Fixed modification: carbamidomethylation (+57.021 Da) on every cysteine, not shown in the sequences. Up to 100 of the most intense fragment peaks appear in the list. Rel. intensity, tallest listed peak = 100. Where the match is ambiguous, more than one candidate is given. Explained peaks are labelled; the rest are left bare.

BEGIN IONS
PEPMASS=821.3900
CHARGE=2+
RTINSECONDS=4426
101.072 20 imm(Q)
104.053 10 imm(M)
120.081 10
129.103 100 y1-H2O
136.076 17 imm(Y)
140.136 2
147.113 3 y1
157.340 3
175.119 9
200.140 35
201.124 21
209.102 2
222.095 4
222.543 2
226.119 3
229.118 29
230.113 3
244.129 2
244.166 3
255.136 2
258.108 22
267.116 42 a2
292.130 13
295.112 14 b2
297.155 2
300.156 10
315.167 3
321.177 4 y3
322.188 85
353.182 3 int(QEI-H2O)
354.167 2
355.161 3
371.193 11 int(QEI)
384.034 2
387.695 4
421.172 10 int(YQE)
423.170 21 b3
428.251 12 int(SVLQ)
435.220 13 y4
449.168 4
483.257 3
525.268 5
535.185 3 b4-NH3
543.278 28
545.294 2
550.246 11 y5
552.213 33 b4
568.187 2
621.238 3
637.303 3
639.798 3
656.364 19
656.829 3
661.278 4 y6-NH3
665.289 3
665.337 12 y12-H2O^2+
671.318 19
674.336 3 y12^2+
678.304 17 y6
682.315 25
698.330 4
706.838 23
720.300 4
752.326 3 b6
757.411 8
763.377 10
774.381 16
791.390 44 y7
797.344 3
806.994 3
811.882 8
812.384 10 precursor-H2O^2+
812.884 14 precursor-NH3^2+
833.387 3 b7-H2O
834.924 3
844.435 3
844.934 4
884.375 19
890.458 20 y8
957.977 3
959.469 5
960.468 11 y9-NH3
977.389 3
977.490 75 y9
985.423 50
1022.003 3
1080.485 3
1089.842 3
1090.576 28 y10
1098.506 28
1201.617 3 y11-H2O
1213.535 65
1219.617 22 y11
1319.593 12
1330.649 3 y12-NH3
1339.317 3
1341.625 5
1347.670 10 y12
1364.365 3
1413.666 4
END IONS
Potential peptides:
  MYQEISVLQDNSSK, probability 0.99
Modified residues: none; Theoretical neutral mass: 1640.7716 Da; Error: -3.7 ppm; Cleavages seen: 11 of 13; Precursor neutral mass: 1640.765 Da; Order taken from the database: M1-Y2

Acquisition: The origin of the sample is Homo sapiens. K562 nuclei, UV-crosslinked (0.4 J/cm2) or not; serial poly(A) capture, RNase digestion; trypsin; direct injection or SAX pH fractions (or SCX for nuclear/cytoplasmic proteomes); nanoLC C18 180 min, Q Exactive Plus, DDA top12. Sample conditions: strain: K562; material: cytoplasmic fraction; extract: total protein; method: nanoLC-MS/MS Q Exactive Plus, data-dependent; fraction: unfractionated. Proteolysis: trypsin. Fragmented using HCD.